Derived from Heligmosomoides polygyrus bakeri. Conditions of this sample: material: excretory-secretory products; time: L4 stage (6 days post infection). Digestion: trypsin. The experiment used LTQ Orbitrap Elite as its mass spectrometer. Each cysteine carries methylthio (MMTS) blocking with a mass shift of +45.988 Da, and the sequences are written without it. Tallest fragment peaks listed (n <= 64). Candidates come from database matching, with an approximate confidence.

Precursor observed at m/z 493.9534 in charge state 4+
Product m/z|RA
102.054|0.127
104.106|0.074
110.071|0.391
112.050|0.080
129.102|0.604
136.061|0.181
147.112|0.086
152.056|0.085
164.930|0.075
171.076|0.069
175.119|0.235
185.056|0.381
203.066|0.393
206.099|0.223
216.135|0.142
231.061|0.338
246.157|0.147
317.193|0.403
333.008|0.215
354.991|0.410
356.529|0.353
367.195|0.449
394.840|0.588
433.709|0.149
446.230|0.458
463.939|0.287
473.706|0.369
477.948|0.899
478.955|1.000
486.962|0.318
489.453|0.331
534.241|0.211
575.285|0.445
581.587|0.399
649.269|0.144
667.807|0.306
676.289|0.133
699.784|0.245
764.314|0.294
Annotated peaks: 102.054 (Imm-E); 110.071 (Imm-H); 175.119 (y1); 203.066 (a2); 216.135 (SK internal); 231.061 (b2); 246.157 (y2); 317.193 (y3); 394.840 (y10 3+); 446.230 (y4); 489.453 (precursor-H2O 4+); 534.241 (y9 2+); 575.285 (y5); 581.587 (y15 3+); 649.269 (y11 2+); 676.289 (b6); 699.784 (y12 2+); 764.314 (y13 2+)
Putative peptide: DDSKETDDHM[Oxidation]AHEEAAR
Estimated probability: 99%
Monoisotopic mass: 1971.7865 Da | Error: -1.0 ppm | Backbone bonds with an ion: 11 of 16 | Protein match: Annexin (HPBE_LOCUS16847, A0A3P8E4E5) | Location: 110-126 | Taxon: Heligmosomoides polygyrus | Measured neutral mass: 1971.784 Da | Residues whose order the peaks leave open: S3-K4, H9-H12